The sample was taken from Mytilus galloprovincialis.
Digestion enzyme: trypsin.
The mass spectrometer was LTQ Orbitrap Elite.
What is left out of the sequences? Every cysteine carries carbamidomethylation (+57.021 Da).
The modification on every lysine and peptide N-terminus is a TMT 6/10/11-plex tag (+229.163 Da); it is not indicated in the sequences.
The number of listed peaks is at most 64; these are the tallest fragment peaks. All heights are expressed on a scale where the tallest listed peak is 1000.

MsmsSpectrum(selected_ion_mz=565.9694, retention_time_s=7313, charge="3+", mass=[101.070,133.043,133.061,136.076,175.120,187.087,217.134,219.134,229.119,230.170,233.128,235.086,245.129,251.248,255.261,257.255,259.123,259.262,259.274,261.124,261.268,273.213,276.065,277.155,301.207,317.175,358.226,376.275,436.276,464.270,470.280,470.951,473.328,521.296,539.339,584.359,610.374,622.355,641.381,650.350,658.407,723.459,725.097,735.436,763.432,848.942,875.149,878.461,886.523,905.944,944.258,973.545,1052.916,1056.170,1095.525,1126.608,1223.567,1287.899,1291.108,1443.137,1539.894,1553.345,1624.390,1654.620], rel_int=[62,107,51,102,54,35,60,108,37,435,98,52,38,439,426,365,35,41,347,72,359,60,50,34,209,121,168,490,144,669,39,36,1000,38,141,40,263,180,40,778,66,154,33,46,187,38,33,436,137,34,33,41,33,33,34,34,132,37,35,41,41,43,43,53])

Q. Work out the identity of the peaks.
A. 473.33: y2 | 650.35: b3 | 464.27: b2 | 376.28: y1 | 878.46: b5 | 230.17: intact tag | 301.21: b1 | 763.43: b4 | 622.36: a3 | 436.28: a2 | 1223.57: b8 | 133.04: Imm-C(cam) | 136.08: Imm-Y | 658.41: y4 | 101.07: Imm-Q | 273.21: a1 | 276.07: internal DC | 735.44: a4 | 641.38: y4-NH3 | 584.36: y3-NH3 | 229.12: internal ID

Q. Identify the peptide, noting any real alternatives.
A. AYWIDCGQPK, 99%